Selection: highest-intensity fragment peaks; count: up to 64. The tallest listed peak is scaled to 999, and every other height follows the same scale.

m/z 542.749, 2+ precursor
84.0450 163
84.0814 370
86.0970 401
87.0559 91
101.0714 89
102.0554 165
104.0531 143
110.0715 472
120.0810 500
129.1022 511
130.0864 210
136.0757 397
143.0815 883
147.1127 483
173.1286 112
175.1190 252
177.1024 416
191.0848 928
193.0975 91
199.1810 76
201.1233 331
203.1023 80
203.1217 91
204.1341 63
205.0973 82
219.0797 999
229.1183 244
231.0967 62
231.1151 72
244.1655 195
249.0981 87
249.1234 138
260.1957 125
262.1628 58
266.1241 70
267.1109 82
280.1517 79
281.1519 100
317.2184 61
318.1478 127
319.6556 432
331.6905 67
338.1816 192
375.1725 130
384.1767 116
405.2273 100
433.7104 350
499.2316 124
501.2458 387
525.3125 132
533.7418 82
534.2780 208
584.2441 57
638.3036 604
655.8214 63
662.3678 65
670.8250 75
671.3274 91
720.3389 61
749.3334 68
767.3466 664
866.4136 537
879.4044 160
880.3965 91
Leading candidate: SMVQ[Deamidated]HYYR
Confidence in the match: moderate
Competing matches: SMVEHYYR - very low
More than one sequence is compatible with the scan.
Measured neutral mass: 1083.483 Da
Interpreted peaks (first sequence): 104.0531 [Imm-M]; 110.0715 [Imm-H]; 136.0757 [Imm-Y]; 175.1190 [y1]; 191.0848 [a2]; 201.1233 [internal VQ[Deamidated]-CO]; 203.1217 [internal MV-CO]; 219.0797 [b2]; 229.1183 [internal VQ[Deamidated]]; 231.1151 [internal MV]; 267.1109 [internal Q[Deamidated]H]; 318.1478 [b3]; 319.6556 [y4++]; 338.1816 [y2]; 384.1767 [y5++]; 433.7104 [y6++]; 499.2316 [y7++]; 501.2458 [y3]; 533.7418 [prec-H2O++]; 584.2441 [b5]; 638.3036 [y4]; 767.3466 [y5]; 866.4136 [y6]

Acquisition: Taxon: Homo sapiens. Experimental condition: material: peripheral blood mononuclear cell nuclear extract; treatment: none (nuclear proteome); extract: nuclear extract, FASP digest; method: label-free, SAX fractionation; fraction: SAX pH 8. Digestion enzyme: trypsin. Peptide fragmentation: HCD.